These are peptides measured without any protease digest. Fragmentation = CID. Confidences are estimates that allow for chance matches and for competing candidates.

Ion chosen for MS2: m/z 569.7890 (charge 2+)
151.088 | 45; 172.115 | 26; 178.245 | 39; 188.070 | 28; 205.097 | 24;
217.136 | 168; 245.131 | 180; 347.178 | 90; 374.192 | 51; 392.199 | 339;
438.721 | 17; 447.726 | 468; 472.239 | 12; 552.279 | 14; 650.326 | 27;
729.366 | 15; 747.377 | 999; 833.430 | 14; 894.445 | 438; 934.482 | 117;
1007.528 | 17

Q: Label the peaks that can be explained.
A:
| m/z | ion |
|---|---|
| 205.097 | y1 |
| 217.136 | a2 |
| 245.131 | b2 |
| 374.192 | y6++ |
| 392.199 | b3 |
| 438.721 | y7-H2O++ |
| 447.726 | y7++ |
| 650.326 | y5 |
| 729.366 | y6-H2O |
| 747.377 | y6 |
| 833.430 | b7 |
| 894.445 | y7 |
| 934.482 | b8 |
| 1007.528 | y8 |

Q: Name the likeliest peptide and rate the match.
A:
* MLFPSRTTW, probability 99%

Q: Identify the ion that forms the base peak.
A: m/z 747.377 is y6: the last 6 residues (PSRTTW), charge 1+.